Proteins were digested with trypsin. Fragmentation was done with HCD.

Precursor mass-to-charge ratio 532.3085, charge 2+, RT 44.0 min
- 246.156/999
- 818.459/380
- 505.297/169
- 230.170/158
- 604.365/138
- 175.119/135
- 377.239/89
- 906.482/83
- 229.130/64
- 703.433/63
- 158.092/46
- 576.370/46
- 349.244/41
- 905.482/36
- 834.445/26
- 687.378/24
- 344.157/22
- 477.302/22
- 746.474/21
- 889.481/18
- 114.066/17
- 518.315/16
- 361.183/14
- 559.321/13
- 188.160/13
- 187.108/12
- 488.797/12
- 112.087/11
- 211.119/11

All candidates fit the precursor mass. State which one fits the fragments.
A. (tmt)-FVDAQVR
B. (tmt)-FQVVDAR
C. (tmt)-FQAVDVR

Answer: B
b and y ions matched: 4 for A, 10 for B and 6 for C.

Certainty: firm, 99%
Fragment annotation: 112.087: imm R-NH3 | 158.092: y1-NH3 | 175.119: y1 | 229.130: y2-NH3 | 230.170: intact tag | 246.156: y2 | 344.157: y3-NH3 | 349.244: a1 | 361.183: y3 | 377.239: b1 | 477.302: a2 | 505.297: b2 | 559.321: y5 | 576.370: a3 | 604.365: b3 | 687.378: y6 | 703.433: b4 | 818.459: b5